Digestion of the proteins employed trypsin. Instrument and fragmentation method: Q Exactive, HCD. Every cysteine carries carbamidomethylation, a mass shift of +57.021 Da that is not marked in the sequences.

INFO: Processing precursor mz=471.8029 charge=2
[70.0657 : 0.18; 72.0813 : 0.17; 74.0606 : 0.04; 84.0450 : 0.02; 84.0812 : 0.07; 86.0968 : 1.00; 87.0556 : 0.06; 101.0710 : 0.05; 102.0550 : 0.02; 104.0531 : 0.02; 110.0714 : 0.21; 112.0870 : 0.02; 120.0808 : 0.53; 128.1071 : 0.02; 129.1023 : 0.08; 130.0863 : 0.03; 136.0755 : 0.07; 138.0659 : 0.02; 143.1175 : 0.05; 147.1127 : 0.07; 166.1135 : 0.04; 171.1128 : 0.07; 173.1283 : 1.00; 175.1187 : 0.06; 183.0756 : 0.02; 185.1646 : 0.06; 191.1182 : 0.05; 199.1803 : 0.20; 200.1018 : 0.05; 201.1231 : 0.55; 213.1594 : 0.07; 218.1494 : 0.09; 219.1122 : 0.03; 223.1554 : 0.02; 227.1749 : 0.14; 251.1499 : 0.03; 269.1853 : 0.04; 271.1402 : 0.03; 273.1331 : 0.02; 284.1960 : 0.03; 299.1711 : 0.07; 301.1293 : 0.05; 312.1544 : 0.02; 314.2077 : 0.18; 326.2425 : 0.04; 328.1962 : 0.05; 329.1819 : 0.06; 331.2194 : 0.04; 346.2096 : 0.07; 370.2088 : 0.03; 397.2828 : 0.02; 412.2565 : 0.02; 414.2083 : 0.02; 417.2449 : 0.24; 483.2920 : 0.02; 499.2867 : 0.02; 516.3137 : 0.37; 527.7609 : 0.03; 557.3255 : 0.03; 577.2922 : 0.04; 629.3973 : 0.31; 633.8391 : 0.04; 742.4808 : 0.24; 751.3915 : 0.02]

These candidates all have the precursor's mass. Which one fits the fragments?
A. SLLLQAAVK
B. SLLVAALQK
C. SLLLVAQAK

Answer: C

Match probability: 0.99
Fragment matches: 72.0813 immonium V, 84.0450 immonium Q-NH3, 84.0812 immonium K-NH3, 86.0968 immonium L/I, 101.0710 immonium Q, 129.1023 y1-H2O, 130.0863 y1-NH3, 143.1175 int. VA-CO, 147.1127 y1, 171.1128 int. VA, 173.1283 a2, 185.1646 int. LV-CO, 199.1803 int. LL-CO, 200.1018 int. AQ, 201.1231 b2, 213.1594 int. LV, 218.1494 y2, 227.1749 int. LL, 271.1402 int. AQA, 284.1960 int. LVA, 299.1711 int. VAQ, 314.2077 b3, 326.2425 int. LLV, 328.1962 y3-H2O, 329.1819 y3-NH3, 346.2096 y3, 370.2088 int. VAQA, 397.2828 int. LLVA, 412.2565 int. LVAQ, 417.2449 y4, 499.2867 y5-NH3, 516.3137 y5, 629.3973 y6, 742.4808 y7